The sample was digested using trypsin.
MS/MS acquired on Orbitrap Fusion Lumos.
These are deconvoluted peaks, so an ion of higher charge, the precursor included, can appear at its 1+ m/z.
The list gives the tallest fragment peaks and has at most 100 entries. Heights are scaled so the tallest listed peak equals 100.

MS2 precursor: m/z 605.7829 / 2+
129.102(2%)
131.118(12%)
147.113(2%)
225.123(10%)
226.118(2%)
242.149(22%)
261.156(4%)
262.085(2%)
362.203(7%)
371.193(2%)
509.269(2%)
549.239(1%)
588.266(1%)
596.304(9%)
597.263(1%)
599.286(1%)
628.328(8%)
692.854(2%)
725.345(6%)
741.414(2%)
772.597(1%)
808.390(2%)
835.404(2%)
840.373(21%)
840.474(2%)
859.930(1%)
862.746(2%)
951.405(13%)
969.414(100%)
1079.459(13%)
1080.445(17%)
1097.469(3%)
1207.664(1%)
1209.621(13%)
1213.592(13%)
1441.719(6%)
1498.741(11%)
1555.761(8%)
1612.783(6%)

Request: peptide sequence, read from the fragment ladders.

The precursor appears at m/z 605.7829 with charge 2+; its neutral mass is 1209.551 Da.

y series | from C-terminus | start H2O + H+ (19.018):
y1 147.113: +128.095 = K
y2 261.156: +114.043 = N
y3 362.203: +101.047 = T
y4 509.269: +147.066 = F
y5 596.304: +87.035 = S
y6 725.345: +129.041 = E
y7 840.373: +115.028 = D
y8 969.414: +129.041 = E
y9 1097.469: +128.055 = Q
From the end of the y ladder to the whole peptide (MH+): 113.09 = L/I

b series read N-terminus first; origin at a proton (1.007):
b2 242.149: +241.142 = a gap that could be L/I + Q
b3 371.193: +129.044 = E

The matched peptide reads LQEDESFTNK and has a calculated mass of 1209.551 Da. Telling L from I takes more than these masses.

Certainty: near certain
Fragment matches:
mz,ion
969.414,y8
242.149,b2
840.373,y7
1080.445,y9-NH3
1079.459,y9-H2O
951.405,y8-H2O
225.123,b2-NH3
596.304,y5
362.203,y3
725.345,y6
261.156,y2
1097.469,y9
509.269,y4
129.102,y1-H2O
147.113,y1
371.193,b3
597.263,p-NH3++
549.239,y9++